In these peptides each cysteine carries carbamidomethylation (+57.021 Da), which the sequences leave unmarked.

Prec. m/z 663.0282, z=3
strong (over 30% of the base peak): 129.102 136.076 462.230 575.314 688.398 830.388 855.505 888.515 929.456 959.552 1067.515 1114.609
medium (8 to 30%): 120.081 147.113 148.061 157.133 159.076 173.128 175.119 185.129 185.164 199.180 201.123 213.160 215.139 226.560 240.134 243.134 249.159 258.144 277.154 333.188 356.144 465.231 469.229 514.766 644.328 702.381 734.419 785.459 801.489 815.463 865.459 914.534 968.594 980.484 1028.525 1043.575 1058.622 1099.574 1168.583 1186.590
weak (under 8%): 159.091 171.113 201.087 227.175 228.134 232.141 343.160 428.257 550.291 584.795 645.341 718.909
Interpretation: KAEISDADVVASLILETGR [98%]
Molecular formula: C85H147N23O31
Theoretical neutral mass: 1986.0633 Da
Precursor error: -0.3 ppm
Share of listed intensity explained: 54%
Bonds covered: 12 of 18
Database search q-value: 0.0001
Measured neutral mass: 1986.063 Da
Assigned peaks:
y1 +R: 175.119
y2 +G: 232.141
y3 +T: 333.188
y4 +E: 462.230
y5 +L: 575.314
y6 +I: 688.398
y7 +L: 801.489
y8 +S: 888.515
y9 +A: 959.552
y10 +V: 1058.622
b6: 644.328
b8 +AD: 830.388
b9 +V: 929.456
b9^2+: 465.231
b10 +V: 1028.525
b10^2+: 514.766
b12 +AS: 1186.590
b12-18: 1168.583
b12-18^2+: 584.795
internal VA: 171.113
internal IS-28: 173.128
internal LI-28: 199.180
internal AE: 201.087
internal IS: 201.123
internal EI-28: 215.139
internal LI: 227.175
internal EI: 243.134
Further peaks fit a co-eluting peptide: SAVSDMAEFVLR, charge 2, m/z 662.83; its peaks: b2 159.076, b3 258.144, y6 734.419, y7 865.459, y8 980.484, y9 1067.515

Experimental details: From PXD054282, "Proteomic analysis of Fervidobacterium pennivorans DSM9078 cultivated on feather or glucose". Organism: Fervidobacterium pennivorans DSM 9078. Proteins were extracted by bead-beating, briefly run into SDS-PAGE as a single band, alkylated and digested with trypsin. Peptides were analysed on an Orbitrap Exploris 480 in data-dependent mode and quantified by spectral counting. Sample details: strain: DSM 9078; genome: CP003260. The peptides result from digestion with trypsin. Acquired on Orbitrap Exploris 480.